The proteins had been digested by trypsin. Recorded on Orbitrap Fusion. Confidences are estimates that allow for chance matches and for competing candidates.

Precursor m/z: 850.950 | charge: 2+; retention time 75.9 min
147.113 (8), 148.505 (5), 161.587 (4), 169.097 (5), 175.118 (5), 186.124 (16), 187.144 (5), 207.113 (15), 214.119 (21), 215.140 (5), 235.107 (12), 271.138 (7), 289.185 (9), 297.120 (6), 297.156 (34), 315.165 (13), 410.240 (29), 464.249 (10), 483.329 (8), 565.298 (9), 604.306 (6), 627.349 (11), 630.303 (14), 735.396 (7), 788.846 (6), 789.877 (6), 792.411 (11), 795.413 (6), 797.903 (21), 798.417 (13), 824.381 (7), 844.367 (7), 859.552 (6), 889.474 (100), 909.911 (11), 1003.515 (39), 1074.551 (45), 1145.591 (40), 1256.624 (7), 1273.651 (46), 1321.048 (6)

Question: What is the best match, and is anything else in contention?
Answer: NVTIQAANPGGLTTSTR
Certainty: 0.99
Not ruled out: nothing close

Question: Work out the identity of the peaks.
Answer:
175.12 y1 +R
464.25 y4 +TST
565.30 y5 +T
735.40 y7 +GL
792.41 y8 +G
889.47 y9 +P
1003.52 y10 +N
1074.55 y11 +A
1145.59 y12 +A
1273.65 y13 +Q
214.12 b2 +NV
315.17 b3 +T
627.35 b6 +IQA
1256.62 y13-NH3
297.16 b3-H2O
410.24 b4-H2O
795.41 b8-NH3
186.12 a2
187.14 int(TI-CO)
215.14 int(TI)
271.14 int(QAA)

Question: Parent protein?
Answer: Efflux RND transporter periplasmic adaptor subunit (ABID13_001201, A0A3E2VG86, Enterocloster citroniae), residues 252 to 268.